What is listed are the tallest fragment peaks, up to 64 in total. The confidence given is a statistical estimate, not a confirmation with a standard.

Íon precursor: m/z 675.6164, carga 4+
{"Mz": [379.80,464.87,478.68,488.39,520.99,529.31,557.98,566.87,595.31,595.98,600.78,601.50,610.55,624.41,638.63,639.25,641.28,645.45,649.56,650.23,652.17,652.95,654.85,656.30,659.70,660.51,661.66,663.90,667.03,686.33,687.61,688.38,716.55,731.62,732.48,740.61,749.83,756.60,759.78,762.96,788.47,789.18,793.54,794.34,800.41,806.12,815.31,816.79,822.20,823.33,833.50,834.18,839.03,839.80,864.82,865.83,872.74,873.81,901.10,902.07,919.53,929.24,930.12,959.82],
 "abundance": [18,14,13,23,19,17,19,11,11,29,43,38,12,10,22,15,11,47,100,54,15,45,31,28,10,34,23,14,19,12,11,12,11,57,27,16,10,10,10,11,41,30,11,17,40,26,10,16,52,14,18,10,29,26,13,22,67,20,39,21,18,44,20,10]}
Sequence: KVFNH(cam)C(cam)LTGSGVIDWLVSNKLVR
ID confidence: 40%
Could also be: (cam)-KVFNHC(cam)LTGSGVIDWLVSNKLVR (prob. 15%); K(cam)VFNHC(cam)LTGSGVIDWLVSNKLVR (prob. 10%)
The doubt is over which residue is modified.
Observed mass: 2698.436 Da
Peak assignments (top candidate): 557.98 = b9^2 or y9^2 | 601.50 = b10^2 | 716.55 = y6 | 793.54 = b14^2 or y14^2 | 815.31 = y7 or a6 | 822.20 = y15^2 | 872.74 = y16^2 | 929.24 = y17^2

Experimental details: Proteolysis was carried out with trypsin. Tandem mass spectra were obtained by CID. Fragment m/z values are accurate only to about 0.5.